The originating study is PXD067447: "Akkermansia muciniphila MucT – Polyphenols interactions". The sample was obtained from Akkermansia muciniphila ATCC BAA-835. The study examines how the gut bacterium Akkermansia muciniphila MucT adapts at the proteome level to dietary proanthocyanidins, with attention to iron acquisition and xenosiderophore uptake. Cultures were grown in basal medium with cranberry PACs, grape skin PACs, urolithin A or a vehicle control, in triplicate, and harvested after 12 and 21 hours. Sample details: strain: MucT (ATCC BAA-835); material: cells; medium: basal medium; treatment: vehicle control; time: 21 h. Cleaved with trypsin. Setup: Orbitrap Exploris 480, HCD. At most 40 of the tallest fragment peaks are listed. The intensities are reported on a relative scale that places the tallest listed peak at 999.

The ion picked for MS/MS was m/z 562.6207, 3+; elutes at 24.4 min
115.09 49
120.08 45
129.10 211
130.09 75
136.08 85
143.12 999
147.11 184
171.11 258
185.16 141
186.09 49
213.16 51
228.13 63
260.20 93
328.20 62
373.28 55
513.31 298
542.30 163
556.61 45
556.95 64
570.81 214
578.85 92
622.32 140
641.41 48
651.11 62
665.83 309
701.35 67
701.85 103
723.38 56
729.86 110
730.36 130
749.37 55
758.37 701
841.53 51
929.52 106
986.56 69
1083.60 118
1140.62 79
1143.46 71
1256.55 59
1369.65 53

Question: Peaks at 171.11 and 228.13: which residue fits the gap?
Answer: The two peaks differ by 57.02; this matches glycine (G), residue mass 57.02.

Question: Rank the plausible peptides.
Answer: GLGGASCGPGPMGRDIIK, almost certain, 99%

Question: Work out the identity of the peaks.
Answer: y(1)-H2O at 129.10; y(1)-NH3 at 130.09; a(2) at 143.12; y(1) at 147.11; b(2) at 171.11; GGA internal at 186.09; b(3) at 228.13; y(2) at 260.20; y(3) at 373.28; y(10)^2+ at 542.30; precursor-H2O^3+ at 556.61; precursor-NH3^3+ at 556.95; y(11)^2+ at 570.81; y(12)^2+ at 622.32; y(13)^2+ at 665.83; y(14)^2+ at 701.35; y(14)^2+ isotope at 701.85; y(15)^2+ at 729.86; y(15)^2+ isotope at 730.36; y(16)-H2O^2+ at 749.37; y(16)^2+ at 758.37; y(8) at 929.52; y(10) at 1083.60; y(11) at 1140.62

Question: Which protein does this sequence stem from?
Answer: beta-galactosidase (Amuc_0824, B2UQC2), residues 1069 to 1086.

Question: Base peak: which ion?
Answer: The ion at m/z 143.12 is a(2), corresponding to the first 2 residues (GL), charge 1+, minus CO.